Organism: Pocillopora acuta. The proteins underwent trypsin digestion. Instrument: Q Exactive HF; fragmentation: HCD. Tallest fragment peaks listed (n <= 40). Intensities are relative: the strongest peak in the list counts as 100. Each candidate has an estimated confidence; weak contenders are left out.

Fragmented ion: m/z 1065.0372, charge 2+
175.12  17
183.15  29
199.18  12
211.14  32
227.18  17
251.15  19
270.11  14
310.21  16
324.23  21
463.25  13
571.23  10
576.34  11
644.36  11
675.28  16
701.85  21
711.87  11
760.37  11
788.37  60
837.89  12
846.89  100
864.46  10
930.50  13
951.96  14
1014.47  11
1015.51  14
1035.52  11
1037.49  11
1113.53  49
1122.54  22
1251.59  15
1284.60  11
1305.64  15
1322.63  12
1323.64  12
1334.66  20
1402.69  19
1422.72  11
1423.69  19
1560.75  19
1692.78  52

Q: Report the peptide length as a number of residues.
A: 21 residues.

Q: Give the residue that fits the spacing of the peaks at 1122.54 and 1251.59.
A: With a residue mass of 129.04, glutamate (E) matches the gap of 129.05.

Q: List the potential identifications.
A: LLPLPGDTAESC(+57.02)GLELGATSK
Posterior probability: 0.90
Not ruled out: none close

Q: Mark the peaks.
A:
183.15	internal LP-CO
199.18	a2
211.14	internal LP
227.18	b2
270.11	internal PGD
324.23	b3
463.25	y5
576.34	y6
837.89	y17-H2O++
846.89	y17++
951.96	y19++
1035.52	y10
1122.54	y11
1251.59	y12
1322.63	y13
1323.64	y13 13C
1692.78	y17